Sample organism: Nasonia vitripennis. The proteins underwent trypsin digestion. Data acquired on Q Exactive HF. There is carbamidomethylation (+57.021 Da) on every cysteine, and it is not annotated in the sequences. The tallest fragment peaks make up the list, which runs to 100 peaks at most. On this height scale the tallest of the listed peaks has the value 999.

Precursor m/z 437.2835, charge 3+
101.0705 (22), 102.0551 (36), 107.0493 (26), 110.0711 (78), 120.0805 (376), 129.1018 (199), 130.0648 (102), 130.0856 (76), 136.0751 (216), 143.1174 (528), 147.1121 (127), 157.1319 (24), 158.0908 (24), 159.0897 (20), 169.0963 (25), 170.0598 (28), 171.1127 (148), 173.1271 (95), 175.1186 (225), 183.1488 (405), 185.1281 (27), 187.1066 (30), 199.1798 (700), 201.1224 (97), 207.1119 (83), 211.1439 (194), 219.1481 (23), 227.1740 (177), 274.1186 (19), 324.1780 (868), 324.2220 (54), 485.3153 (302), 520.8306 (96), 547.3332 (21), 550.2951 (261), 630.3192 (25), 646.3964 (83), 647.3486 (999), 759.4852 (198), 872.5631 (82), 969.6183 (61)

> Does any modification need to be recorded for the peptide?
No, nothing to report.

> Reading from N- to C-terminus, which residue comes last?
Residue: lysine (K).

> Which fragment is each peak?
ion	m/z
y1 +K	147.1121
y4 +RPF	547.3332
y5 +V	646.3964
y6 +L	759.4852
y7 +L	872.5631
y8 +P	969.6183
y8++	485.3153
y9++ +A	520.8306
b2 +GI	171.1127
y1-H2O	129.1018
y1-NH3	130.0856
a2	143.1174
imm F	120.0805

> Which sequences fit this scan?
GIVAPLLVRPFK, probability 99%

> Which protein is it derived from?
procollagen-lysine 5-dioxygenase (A0A7M7ISR9), residues 465 to 476 (shared; other genes: 2).